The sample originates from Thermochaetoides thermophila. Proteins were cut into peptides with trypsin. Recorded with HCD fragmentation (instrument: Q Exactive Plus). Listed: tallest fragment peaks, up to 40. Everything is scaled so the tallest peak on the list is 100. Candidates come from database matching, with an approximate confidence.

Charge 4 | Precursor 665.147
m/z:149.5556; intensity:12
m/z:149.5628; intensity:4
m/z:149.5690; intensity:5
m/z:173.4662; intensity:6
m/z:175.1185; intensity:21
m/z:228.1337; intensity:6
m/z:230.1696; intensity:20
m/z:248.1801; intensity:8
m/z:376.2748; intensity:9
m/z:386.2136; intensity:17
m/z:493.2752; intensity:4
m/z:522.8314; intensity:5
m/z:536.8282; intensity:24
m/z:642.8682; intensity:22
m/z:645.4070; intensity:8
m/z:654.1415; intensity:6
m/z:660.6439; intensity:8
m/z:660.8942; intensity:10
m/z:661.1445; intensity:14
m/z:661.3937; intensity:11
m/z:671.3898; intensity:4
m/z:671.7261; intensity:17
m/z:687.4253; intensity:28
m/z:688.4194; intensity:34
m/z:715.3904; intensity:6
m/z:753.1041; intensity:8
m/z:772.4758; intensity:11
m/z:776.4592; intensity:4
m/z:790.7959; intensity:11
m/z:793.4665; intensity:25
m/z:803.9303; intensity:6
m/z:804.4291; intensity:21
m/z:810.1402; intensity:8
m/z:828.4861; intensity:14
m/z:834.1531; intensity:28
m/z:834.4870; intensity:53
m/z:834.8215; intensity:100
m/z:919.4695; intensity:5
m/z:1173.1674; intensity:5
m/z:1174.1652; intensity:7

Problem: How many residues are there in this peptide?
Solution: Length: 18 residues.

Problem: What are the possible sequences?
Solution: [+229.1629]-TANAQK[+229.1629]PDGSVQK[+229.1629]PFLLR
ID confidence: firm
Also possible: nothing close

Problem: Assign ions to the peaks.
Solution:
175.12,y1
230.17,tag ion
536.83,b6^2
642.87,b8^2
645.41,y5
660.64,prec-18^4
660.89,prec-17^4
661.14,prec-17^4+i
661.39,prec-17^4+2i
671.73,b13^3
687.43,y10^2
715.39,b5
753.10,b15^3
776.46,y17^3
790.80,b16^3
793.47,y12^2
828.49,b17^3

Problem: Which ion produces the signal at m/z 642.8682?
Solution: The ion at m/z 642.8682 is b8^2, corresponding to the first 8 residues (TANAQKPD), charge 2+.

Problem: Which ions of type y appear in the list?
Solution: y1, y5, y10, y12 and y17.